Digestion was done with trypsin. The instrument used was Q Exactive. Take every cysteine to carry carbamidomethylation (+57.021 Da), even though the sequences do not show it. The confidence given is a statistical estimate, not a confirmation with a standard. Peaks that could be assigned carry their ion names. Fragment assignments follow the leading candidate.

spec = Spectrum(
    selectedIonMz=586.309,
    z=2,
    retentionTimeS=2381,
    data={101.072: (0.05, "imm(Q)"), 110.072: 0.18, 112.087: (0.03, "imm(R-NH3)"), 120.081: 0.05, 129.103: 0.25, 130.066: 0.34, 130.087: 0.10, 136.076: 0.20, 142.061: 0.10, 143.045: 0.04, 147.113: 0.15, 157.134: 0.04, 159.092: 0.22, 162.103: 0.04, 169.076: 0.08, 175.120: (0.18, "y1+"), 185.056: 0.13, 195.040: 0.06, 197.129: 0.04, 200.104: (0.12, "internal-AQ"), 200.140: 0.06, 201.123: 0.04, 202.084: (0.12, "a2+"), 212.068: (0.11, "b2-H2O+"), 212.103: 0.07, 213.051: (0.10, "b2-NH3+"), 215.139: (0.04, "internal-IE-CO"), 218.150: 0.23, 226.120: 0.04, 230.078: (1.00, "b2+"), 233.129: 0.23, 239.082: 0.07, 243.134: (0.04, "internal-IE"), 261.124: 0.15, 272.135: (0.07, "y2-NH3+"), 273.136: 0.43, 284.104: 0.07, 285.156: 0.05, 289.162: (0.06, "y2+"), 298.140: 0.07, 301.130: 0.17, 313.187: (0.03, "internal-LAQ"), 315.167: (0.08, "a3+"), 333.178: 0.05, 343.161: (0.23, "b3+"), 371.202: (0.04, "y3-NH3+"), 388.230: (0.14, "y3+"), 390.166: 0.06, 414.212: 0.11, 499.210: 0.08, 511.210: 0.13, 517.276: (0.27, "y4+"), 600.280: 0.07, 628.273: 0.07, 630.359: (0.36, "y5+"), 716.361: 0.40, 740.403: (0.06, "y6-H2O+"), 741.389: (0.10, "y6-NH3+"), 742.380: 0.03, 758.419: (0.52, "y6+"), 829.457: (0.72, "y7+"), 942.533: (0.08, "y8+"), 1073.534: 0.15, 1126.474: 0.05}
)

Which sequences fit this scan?
DNLAQIEVNR - near certain, 99%

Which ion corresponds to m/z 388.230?
Ion: y3+. m/z: 388.230. Corresponds to the last 3 residues (VNR), charge 1+.

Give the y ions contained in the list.
y1, y2, y3, y4, y5, y6, y7 and y8.